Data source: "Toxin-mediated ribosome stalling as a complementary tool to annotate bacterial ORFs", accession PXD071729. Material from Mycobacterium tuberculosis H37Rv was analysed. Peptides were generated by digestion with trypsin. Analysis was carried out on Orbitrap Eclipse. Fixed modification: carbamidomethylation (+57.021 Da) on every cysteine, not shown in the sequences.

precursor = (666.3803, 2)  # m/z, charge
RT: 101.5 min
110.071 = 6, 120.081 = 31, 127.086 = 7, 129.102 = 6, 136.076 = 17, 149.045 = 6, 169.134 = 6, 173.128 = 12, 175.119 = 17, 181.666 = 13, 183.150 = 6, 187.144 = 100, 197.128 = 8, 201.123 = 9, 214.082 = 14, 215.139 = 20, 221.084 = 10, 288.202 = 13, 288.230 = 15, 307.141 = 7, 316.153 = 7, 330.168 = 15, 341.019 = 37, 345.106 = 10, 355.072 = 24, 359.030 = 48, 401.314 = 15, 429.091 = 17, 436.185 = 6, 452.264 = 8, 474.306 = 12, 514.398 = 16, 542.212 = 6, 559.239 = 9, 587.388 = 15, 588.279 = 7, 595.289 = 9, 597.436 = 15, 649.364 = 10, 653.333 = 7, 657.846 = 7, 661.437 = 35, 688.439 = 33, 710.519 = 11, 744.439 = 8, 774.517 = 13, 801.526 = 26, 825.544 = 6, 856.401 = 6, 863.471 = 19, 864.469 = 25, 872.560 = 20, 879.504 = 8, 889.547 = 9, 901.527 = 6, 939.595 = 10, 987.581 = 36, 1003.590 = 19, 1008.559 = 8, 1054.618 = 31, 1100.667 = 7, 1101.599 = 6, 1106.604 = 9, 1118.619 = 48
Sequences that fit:
1) GSSLDALTLSVLR - 0.99
PTMs: none
Chemical formula: C57H102N16O20
Theoretical neutral mass: 1330.7456 Da
Explained intensity: 19%
Bonds covered: 9 of 12
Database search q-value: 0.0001
Protein match: Tyrosine recombinase XerC (xerC, P9WF35)
Location: 41-53
Taxon: Mycobacterium tuberculosis
Observed mass: 1330.746 Da
Assignments:
  175.119 y1
  288.202 y2
  474.306 y4
  587.388 y5
  688.439 y6
  801.526 y7
  872.560 y8
  987.581 y9
  1100.667 y10
  214.082 b3-H2O